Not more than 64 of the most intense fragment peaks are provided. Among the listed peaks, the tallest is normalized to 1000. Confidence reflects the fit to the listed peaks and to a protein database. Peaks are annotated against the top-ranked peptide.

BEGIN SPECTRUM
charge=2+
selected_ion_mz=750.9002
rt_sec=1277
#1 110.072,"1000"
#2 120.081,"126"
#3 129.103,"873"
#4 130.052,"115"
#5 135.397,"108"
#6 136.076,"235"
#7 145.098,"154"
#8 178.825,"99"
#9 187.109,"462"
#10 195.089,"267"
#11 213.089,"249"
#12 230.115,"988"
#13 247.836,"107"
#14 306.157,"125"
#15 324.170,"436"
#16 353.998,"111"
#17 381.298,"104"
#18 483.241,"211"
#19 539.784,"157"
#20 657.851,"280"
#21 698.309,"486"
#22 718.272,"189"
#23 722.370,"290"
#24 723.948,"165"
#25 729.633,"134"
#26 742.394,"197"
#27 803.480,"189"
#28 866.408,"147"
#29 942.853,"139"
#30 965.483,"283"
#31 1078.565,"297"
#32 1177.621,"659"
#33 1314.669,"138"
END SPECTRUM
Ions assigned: 110.07 -> immonium H; 187.11 -> y2; 195.09 -> b2; 213.09 -> DP internal; 306.16 -> y3-H2O; 324.17 -> y3; 483.24 -> b10^2; 539.78 -> b11^2; 657.85 -> b13^2; 698.31 -> b7; 742.39 -> p-NH3^2; 803.48 -> y8; 866.41 -> b9; 965.48 -> b10; 1078.57 -> b11; 1177.62 -> b12
Best hit: HGSTTVDPAVLVHPA, 99%
Molecular formula: C66H105N19O21
Calculated monoisotopic mass: 1499.7732 Da
Error: +8.4 ppm
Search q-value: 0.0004
Termini: one end was not made by the enzyme
Order not fixed by the main ion series: H1-G2, S3-D7, P8-A9, P14-A15

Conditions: The sample was prepared from Desulfofundulus sp. TPOSR. The sample: strain: TPOSR (DSM 110707); genome: GCF_011393055.1; material: cells; time: mid-exponential phase. Peptides were produced with trypsin as the protease. The spectra come from Orbitrap Exploris 480, and fragmentation was by HCD.